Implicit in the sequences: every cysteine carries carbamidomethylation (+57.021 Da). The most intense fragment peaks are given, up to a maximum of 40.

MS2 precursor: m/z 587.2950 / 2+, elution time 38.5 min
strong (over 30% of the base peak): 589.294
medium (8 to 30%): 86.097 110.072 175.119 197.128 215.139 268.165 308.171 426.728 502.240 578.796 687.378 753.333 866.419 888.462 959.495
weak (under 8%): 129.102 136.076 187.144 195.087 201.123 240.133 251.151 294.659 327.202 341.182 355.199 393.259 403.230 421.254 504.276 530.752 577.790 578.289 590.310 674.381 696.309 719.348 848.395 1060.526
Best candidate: IGHLGFVCDR (secure, 99%)
Monoisotopic mass: 1172.5761 Da; Error: -0.5 ppm; Explained intensity: 38%; Taxon: Synechocystis sp.; Neutral mass: 1172.575 Da
Fragment annotation:
86.10	immonium L/I
110.07	immonium H
175.12	y_1
308.17	b_3
393.26	a_4
421.25	b_4
502.24	y_8^2
530.75	y_9^2
578.29	prec-18^2
696.31	y_5
753.33	y_6
848.40	y_7-18
866.42	y_7

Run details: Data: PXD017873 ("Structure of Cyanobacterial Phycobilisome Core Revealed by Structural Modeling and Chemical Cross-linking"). The analysed material came from Synechocystis sp. PCC 6803 substr. GT-S. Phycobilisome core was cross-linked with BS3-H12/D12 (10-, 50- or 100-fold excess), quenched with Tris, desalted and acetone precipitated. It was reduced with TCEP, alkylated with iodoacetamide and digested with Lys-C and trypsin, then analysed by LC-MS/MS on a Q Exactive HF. The sample: treatment: BS3 chemical cross-linking. Digestion enzyme: trypsin. Acquisition instrument: Q Exactive HF.